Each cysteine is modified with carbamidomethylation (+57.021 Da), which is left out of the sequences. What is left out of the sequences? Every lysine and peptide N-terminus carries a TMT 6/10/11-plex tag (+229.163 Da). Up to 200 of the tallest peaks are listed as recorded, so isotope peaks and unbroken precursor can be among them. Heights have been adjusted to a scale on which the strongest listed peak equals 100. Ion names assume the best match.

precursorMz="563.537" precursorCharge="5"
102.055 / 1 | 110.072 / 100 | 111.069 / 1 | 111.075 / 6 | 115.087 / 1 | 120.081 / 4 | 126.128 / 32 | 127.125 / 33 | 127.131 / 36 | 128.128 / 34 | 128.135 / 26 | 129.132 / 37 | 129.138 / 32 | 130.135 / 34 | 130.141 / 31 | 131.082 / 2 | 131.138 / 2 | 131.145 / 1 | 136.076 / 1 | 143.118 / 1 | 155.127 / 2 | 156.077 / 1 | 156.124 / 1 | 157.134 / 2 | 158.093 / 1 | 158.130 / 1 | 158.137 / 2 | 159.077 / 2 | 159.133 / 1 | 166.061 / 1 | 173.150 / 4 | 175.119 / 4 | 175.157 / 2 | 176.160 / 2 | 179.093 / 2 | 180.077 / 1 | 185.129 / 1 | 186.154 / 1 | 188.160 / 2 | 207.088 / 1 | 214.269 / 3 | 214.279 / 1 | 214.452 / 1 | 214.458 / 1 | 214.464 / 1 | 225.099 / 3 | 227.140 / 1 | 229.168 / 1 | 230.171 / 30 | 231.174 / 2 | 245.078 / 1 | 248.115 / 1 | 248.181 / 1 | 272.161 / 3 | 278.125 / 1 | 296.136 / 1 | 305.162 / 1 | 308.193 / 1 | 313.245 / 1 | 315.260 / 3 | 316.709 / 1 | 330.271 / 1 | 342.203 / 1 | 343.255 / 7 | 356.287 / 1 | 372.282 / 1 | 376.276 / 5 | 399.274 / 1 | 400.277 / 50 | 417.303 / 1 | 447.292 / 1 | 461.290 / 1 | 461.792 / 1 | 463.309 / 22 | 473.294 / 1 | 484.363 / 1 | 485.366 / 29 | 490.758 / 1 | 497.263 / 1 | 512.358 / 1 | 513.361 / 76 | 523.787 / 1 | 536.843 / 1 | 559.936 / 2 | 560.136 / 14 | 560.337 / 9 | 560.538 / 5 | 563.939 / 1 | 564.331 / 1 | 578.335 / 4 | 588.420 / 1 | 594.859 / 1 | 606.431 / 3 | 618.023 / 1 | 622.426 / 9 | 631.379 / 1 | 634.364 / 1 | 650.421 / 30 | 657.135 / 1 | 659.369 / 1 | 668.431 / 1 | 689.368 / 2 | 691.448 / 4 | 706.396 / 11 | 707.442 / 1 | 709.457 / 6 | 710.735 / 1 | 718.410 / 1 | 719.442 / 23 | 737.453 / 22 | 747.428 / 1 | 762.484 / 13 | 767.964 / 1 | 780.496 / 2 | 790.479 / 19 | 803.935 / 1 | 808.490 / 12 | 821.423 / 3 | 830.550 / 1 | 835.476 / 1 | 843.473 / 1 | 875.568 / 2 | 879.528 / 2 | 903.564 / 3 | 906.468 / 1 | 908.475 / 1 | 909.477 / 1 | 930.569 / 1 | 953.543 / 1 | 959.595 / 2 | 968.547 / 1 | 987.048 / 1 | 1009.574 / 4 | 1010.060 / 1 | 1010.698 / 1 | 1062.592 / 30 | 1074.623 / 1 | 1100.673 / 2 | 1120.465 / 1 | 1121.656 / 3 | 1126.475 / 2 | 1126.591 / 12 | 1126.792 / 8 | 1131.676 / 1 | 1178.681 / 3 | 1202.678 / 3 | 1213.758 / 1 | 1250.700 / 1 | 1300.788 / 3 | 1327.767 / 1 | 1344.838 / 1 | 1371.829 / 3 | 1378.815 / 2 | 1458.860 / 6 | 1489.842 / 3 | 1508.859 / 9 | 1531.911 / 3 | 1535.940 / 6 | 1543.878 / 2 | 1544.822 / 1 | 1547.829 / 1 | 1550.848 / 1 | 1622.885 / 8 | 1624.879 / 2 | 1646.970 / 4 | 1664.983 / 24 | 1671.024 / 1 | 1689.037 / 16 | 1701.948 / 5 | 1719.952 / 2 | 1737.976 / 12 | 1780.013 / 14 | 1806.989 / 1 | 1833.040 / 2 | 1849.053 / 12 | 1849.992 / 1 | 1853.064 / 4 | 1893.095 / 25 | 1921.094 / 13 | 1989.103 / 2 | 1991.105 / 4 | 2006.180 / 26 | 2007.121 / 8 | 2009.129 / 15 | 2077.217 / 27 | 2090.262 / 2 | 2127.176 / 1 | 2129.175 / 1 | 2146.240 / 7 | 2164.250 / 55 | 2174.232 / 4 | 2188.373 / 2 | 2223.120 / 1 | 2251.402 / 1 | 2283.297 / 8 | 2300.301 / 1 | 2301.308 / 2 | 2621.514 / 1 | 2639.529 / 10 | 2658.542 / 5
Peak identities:
- y1, 376.276
- y2, 463.309
- y3, 578.335
- y4, 706.396
- y5, 821.423
- y6, 1178.681
- y7, 1535.940
- y8, 1664.983
- y9, 1780.013
- y10, 1893.095
- y11, 2006.180
- y12, 2077.217
- y13, 2164.250
- b1, 343.255
- b2, 400.277
- b3, 513.361
- b4, 650.421
- b5, 737.453
- b6, 808.490
- b7++, 461.290
- y4-NH3, 689.368
- y8-H2O, 1646.970
- y13-H2O, 2146.240
- y14-H2O, 2283.297
- b4-H2O++, 316.709
- b5-H2O, 719.442
- b6-H2O, 790.479
- b7-H2O, 903.564
- b9-H2O, 1131.676
- b13-H2O, 2090.262
- a1, 315.260
- a2, 372.282
- a3, 485.366
- a4, 622.426
- a5, 709.457
- a6, 780.496
- parent-H2O^5, 559.936
- parent-NH3^5, 560.136
- int(SA-CO), 131.082
- int(AL-CO), 157.134
- int(SA), 159.077
- int(AL), 185.129
- int(HS-H2O), 207.088
- int(HS), 225.099
- int(DE), 245.078
- int(SAL), 272.161
- int(HSA-H2O), 278.125
- int(HSA), 296.136
- int(LLD), 342.203
- int(KD), 473.294
- int(KKD), 830.550
- int(DEKK), 959.595
- imm(E), 102.055
- imm(H), 110.072
- whole tag, 230.171
- tag reporter, 126.128
- tag reporter, 127.125
- tag reporter, 127.131
- tag reporter, 128.128
- tag reporter, 128.135
- tag reporter, 129.132
- tag reporter, 129.138
- tag reporter, 130.135
- tag reporter, 130.141
- tag reporter, 131.138
- tag reporter, 131.145
- imm(H) isotope, 111.075
- whole tag isotope, 231.174
- parent-NH3^5 isotope, 560.337
- parent-NH3^5 2nd isotope, 560.538
Likeliest peptide: LGIHSALLDEKKDQDSK
Estimated confidence: very strong, 99%
Explained intensity: 75%
From protein: Glutaredoxin-related protein 5, mitochondrial (GLRX5, Q86SX6)
Residues: 141-157
Species: Homo sapiens

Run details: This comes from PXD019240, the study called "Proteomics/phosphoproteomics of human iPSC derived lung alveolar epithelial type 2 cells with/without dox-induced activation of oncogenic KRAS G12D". Origin (species): Homo sapiens. The sample: strain: iPSC line with NKX2-1 GFP and SFTPC tdTomato reporters; material: iPSC-derived alveolar epithelial type 2 cells; genotype: doxycycline-inducible KRAS G12D in AAVS1; extract: whole proteome; tmt mix: doxycycline vs vehicle. The proteins had been digested by trypsin. Measured on Q Exactive HF-X. The software merged each recognised isotope cluster into one peak at charge 1.